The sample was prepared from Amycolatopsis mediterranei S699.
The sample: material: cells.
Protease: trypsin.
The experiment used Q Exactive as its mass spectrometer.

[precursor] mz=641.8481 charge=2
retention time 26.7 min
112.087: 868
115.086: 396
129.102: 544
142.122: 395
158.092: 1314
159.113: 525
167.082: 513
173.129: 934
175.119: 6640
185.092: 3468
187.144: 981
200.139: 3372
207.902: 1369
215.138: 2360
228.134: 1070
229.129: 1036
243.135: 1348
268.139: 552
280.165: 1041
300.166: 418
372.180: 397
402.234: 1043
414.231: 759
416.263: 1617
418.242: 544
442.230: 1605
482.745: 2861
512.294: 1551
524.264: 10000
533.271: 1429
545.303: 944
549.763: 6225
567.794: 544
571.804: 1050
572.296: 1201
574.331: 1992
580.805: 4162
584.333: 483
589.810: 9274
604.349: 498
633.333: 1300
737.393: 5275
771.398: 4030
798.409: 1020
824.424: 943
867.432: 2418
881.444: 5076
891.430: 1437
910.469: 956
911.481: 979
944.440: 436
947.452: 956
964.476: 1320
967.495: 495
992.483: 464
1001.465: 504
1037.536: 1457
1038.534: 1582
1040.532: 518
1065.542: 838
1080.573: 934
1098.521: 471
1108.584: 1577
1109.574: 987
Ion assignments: 175.12 is y1, 416.26 is y4, 545.30 is y5, 771.40 is y7, 228.13 is b2, 512.29 is b4, 867.43 is b7, 1037.54 is b9, 1108.58 is b10, 158.09 is y1-NH3, 229.13 is y2-NH3, 300.17 is y3-NH3, 910.47 is y8-NH3, 1038.53 is y9-NH3, 200.14 is a2, 1080.57 is a10, 633.33 is parent-NH3 2+, 112.09 is immonium R-NH3
Call: (+57.02)-GLQRPEEVAAR, fair, 70%
Observed mass: 1281.682 Da